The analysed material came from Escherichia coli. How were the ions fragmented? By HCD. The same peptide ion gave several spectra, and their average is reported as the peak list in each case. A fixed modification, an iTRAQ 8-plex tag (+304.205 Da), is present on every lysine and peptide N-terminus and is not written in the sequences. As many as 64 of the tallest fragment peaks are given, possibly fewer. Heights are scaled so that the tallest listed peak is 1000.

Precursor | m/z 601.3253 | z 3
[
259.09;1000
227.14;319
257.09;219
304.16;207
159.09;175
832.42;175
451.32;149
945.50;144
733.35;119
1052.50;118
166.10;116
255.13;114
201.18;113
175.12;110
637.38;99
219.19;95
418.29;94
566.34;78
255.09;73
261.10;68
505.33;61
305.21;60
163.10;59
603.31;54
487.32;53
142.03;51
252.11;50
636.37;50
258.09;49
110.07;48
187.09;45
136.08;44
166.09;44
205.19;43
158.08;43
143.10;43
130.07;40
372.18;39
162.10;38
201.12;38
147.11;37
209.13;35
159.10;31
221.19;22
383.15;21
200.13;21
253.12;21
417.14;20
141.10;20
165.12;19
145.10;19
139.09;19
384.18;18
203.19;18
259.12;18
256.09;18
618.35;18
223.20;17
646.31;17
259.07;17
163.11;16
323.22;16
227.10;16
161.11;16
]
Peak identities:
- 159.09: W immonium
- 305.21: tag ion
- 418.29: b1
- 451.32: y1
- 487.32: b2-H2O
- 505.33: b2
- 566.34: y2
- 618.35: b3-H2O
- 636.37: b3
- 637.38: y3
- 1052.50: b6
Likeliest peptide: LSMWDDIADK (prob. 99%)
Calculated mass: 1800.9541 Da; Bonds covered: 7 of 9; Protein's organism: Escherichia coli